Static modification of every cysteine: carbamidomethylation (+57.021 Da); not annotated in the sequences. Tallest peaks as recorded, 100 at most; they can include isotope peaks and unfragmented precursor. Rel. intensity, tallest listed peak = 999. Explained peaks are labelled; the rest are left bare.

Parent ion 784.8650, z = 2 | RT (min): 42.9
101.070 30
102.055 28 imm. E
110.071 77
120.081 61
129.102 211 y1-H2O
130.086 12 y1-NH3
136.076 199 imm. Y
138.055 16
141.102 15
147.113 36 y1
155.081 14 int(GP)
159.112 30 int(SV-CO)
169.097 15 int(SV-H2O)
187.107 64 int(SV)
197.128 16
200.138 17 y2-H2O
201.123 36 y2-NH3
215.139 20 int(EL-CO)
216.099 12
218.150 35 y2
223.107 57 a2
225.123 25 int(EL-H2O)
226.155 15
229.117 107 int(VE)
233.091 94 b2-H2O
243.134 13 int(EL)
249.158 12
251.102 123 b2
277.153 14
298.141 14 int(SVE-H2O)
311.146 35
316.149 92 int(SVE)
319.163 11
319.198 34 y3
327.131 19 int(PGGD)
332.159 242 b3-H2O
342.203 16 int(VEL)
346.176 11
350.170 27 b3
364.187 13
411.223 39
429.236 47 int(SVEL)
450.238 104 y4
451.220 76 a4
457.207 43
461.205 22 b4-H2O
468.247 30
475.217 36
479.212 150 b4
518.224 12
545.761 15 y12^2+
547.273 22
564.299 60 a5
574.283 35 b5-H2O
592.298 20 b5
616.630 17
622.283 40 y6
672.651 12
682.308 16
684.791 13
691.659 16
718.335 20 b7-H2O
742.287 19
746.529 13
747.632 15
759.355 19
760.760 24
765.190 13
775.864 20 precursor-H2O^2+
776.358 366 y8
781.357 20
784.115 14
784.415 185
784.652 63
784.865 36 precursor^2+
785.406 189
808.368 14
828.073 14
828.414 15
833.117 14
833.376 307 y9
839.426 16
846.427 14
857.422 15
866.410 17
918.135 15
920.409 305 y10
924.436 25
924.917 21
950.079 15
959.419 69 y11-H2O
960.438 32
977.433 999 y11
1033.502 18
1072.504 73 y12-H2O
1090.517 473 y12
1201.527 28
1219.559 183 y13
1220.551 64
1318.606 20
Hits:
#1 YSVELGSGPGGDMTAK, probability 99%
Modifications: none; Elemental formula: C66H105N17O25S; Precursor mass error: -2.2 ppm; Share of listed intensity explained: 77%; Bond coverage: 12 of 15; Protein: Potassium-transporting ATPase alpha chain 1 (Atp4a, Q64436); Measured neutral mass: 1567.715 Da; Residues the ladder does not order: Y1-S2, P9-G10, G11-D12

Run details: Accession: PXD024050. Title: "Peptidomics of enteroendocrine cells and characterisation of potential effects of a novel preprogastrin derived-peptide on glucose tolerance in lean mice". The biological material was derived from Mus musculus. Peptidomics of mouse enteroendocrine cells (FACS-purified NeuroD1/YFP-positive cells), gastrointestinal tissue and primary intestinal culture supernatants to identify novel gut-derived peptides. Designs include regional comparison along the gut, basal versus forskolin/IBMX/glucose-stimulated secretion, and lean versus high fat diet-fed mice. Selected candidate peptides were then tested in vivo for effects on glucose tolerance. No protease step here; the peptides were measured undigested. MS used: Q Exactive.